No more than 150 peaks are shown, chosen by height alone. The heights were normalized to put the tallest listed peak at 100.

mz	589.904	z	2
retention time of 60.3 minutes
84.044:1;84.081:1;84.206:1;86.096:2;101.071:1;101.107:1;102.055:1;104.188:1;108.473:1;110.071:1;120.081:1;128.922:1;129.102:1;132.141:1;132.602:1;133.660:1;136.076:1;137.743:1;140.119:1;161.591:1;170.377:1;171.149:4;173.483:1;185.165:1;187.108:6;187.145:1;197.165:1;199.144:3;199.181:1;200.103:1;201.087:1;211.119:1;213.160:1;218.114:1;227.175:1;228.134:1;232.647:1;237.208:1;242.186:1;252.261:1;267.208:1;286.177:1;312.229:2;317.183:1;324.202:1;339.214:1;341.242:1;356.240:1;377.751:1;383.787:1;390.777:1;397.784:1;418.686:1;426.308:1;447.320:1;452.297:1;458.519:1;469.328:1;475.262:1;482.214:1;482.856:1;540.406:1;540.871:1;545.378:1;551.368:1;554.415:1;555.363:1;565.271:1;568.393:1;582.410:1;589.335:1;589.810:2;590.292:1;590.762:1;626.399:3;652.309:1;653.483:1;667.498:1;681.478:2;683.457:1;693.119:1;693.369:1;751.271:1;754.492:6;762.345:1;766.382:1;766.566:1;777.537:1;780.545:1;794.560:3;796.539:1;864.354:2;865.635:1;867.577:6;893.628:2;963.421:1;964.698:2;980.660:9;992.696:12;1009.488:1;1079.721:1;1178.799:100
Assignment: VVLLKARLVPA - very strong
Monoisotopic mass: 1177.7911 Da; Matched intensity: 82%; Organism: Homo sapiens; Order not shown by the fragments: none
Marked peaks: 1178.799 prec, 992.696 b9, 980.660 y9, 187.108 y2, 867.577 y8, 754.492 y7, 171.149 a2, 199.144 b2, 626.399 y6, 964.698 a9, 86.096 imm. L/I, 893.628 b8, 312.229 b3, 865.635 a8, 1079.721 y10, 84.081 imm. K-NH3, 447.320 b8^2+, 780.545 b7, 545.378 b10^2+, 390.777 b7^2+, 469.328 int LKAR, 377.751 y7^2+, 555.363 y5, 356.240 int KAR, 286.177 y3, 426.308 int LLKA, 101.107 imm. K

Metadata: Organism: Homo sapiens. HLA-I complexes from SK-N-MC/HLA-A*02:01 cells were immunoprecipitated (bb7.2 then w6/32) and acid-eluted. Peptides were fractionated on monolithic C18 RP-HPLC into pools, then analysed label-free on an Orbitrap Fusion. Sample details: run type: fraction series; strain: SK-N-MC expressing HLA-A*02:01; material: cells; health: Ewing sarcoma; treatment: untreated; extract: HLA class I peptides (bb7.2 immunoprecipitation); fraction: 3. Enzyme: none (no digestion step). Spectra from Orbitrap Fusion.